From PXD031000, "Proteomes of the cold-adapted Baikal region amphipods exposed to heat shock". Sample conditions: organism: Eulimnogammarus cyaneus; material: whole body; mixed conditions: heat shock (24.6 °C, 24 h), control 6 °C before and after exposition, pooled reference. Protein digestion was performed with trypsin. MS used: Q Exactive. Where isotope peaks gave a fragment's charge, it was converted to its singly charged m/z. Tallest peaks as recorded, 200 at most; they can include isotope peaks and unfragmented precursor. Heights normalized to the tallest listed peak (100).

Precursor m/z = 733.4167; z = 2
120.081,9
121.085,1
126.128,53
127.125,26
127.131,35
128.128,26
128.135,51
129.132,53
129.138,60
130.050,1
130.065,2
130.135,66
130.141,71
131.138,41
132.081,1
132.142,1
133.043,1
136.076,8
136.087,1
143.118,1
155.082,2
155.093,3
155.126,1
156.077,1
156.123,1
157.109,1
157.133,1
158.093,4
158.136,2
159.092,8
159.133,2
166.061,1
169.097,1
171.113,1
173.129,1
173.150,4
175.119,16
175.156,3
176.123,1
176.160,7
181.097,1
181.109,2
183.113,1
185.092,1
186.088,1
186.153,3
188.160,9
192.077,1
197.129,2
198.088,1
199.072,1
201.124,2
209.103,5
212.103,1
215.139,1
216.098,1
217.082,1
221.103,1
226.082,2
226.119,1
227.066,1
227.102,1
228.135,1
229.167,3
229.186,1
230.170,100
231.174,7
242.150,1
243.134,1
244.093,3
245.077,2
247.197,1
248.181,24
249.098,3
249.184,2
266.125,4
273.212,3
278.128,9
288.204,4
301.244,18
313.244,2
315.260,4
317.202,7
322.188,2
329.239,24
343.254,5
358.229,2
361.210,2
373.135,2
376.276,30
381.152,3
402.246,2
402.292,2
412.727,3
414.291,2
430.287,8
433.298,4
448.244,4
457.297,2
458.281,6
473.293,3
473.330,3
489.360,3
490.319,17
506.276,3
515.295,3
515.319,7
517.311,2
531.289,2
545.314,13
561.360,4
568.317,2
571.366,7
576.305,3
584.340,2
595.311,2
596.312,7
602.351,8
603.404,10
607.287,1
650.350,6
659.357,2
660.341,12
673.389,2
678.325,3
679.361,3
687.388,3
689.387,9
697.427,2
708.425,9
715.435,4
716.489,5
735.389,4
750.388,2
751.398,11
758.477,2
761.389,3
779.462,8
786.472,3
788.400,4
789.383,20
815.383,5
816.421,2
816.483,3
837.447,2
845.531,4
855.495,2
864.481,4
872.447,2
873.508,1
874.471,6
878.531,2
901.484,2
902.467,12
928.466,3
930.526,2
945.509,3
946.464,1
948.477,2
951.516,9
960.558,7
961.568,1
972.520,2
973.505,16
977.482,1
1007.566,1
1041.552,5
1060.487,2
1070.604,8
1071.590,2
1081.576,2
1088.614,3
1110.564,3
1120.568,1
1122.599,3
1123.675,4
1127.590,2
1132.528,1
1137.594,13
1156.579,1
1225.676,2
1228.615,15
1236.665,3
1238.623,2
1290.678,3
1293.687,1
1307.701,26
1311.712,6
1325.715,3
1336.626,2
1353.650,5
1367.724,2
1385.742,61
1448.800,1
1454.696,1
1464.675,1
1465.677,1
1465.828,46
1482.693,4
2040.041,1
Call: [TMT6plex]-VWSLTNC[Carbamidomethyl]K[TMT6plex] [0.70] or [TMT6plex]-VWSLTC[Carbamidomethyl]NK[TMT6plex] [0.25]
Precursor neutral mass: 1464.819 Da
Matched peaks for the leading candidate: [(126.128, "reporter"), (127.125, "reporter"), (127.131, "reporter"), (128.128, "reporter"), (128.135, "reporter"), (129.132, "reporter"), (129.138, "reporter"), (130.135, "reporter"), (130.141, "reporter"), (131.138, "reporter"), (132.142, "reporter 13C"), (133.043, "immonium C(cam)"), (159.092, "immonium W"), (230.170, "intact tag"), (231.174, "intact tag 13C"), (301.244, "a(1)"), (329.239, "b(1)"), (376.276, "y(1)"), (515.319, "b(2)"), (584.340, "b(3)-H2O"), (602.351, "b(3)"), (650.350, "y(3)"), (697.427, "b(4)-H2O"), (715.435, "b(4)"), (751.398, "y(4)"), (816.483, "b(5)"), (864.481, "y(5)"), (930.526, "b(6)"), (951.516, "y(6)"), (1120.568, "y(7)-NH3"), (1137.594, "y(7)"), (1465.828, "precursor")]